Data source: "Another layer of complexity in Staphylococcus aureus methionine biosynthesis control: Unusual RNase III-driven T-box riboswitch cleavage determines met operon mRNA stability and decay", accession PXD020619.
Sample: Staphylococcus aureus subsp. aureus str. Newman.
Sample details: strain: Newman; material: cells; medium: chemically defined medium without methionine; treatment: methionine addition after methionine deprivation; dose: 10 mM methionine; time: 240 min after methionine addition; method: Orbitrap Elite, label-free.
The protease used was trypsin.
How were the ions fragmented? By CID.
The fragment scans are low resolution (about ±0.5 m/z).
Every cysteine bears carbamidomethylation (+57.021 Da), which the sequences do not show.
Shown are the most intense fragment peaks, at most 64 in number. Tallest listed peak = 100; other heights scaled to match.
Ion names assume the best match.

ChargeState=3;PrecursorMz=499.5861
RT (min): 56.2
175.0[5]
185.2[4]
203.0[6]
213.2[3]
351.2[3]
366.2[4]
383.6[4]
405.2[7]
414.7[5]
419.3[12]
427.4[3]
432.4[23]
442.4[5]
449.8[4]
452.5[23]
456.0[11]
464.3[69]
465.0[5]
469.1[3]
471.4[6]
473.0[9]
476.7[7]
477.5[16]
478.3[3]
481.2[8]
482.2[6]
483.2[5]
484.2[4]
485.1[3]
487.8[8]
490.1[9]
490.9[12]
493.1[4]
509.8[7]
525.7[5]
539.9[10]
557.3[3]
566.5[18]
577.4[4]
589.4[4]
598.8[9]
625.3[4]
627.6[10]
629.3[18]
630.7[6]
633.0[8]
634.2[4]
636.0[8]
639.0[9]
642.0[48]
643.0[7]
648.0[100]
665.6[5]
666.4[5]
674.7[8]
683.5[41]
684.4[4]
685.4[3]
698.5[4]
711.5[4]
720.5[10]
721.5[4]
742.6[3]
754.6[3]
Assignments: 419.3 (y3 +PFR), 629.3 (y5 +PI), 452.5 (y7^2+ +HH), 566.5 (y9^2+ +ID), 648.0 (y10^2+ +Y), 432.4 (y10^3+), 683.5 (y11^2+ +A), 456.0 (y11^3+), 203.0 (b2 +MA), 539.9 (b9^2+), 639.0 (y10-18^2+)
First choice: MAYIDHHPIPFR, high
PTMs: none
Formula: C70H101N19O16S
Mass error: -2.0 ppm
Backbone bonds with an ion: 6 of 11
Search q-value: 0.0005
Source protein: Uncharacterized protein (NWMN_2269, A0A0H3KA77)
Organism: Staphylococcus aureus